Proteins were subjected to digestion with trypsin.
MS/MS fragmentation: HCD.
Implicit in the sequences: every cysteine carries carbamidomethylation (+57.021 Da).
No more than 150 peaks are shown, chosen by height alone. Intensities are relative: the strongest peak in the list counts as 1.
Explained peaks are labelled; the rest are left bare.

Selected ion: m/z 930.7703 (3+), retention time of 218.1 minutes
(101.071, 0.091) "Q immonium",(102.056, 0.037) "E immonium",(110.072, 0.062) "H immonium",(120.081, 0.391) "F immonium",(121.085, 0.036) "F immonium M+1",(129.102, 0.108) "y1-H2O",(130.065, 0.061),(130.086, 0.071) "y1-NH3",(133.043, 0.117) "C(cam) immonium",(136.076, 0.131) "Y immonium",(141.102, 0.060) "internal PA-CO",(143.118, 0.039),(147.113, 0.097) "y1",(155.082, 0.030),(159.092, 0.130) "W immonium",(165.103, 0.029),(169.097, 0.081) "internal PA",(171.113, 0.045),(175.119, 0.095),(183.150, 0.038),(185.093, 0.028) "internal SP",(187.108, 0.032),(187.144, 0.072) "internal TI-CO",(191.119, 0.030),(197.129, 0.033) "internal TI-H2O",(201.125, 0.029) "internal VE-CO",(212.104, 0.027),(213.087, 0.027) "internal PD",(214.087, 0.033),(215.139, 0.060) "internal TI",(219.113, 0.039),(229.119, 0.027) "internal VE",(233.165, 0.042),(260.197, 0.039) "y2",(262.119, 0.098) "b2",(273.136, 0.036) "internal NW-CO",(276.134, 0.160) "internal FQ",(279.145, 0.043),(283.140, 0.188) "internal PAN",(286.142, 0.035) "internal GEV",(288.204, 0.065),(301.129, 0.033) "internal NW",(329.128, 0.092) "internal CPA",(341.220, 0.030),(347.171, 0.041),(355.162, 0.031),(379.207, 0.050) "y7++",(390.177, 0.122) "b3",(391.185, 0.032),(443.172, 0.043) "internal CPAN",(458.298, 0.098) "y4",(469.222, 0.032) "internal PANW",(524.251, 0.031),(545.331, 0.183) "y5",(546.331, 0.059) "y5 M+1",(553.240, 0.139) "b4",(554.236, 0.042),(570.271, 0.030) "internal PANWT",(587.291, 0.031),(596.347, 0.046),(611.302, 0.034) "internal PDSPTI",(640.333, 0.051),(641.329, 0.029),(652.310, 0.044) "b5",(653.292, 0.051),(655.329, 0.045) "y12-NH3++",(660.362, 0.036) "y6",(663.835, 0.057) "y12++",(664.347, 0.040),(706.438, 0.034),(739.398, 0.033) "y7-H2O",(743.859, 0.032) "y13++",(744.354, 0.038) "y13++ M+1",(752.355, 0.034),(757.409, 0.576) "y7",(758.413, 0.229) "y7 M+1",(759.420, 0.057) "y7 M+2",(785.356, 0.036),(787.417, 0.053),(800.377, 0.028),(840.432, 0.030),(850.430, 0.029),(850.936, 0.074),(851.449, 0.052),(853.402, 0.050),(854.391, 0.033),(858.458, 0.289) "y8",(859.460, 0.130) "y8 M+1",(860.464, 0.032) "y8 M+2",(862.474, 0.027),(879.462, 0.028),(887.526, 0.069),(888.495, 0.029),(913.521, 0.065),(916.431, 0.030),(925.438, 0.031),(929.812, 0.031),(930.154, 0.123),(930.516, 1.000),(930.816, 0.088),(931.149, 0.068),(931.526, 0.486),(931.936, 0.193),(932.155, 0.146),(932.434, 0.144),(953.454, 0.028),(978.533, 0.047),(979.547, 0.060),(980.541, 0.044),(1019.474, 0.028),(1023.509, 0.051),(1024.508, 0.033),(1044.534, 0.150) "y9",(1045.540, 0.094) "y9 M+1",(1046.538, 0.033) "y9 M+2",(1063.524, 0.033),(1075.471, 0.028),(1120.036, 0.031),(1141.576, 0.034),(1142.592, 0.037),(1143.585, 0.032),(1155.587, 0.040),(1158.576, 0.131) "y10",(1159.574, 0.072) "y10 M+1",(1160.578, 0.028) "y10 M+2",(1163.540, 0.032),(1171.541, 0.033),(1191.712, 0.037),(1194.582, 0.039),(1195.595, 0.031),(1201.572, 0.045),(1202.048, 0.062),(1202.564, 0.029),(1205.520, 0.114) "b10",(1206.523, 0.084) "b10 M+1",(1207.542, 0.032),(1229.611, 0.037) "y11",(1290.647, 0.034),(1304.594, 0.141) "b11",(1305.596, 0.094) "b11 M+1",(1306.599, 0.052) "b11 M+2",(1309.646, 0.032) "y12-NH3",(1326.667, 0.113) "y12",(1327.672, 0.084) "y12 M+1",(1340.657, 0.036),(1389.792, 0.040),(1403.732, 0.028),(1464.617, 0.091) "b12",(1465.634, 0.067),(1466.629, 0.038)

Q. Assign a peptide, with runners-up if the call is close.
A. [+43.0058]-AFQYVETHGEVCPANWTPDSPTIK
Posterior probability: 99%

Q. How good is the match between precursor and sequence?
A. The expected m/z is 930.7658, making the error +4.8 ppm.

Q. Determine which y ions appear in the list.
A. y1, y2, y4, y5, y6, y7, y8, y9, y10, y11, y12 and y13.

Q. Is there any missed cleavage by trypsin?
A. No missed sites.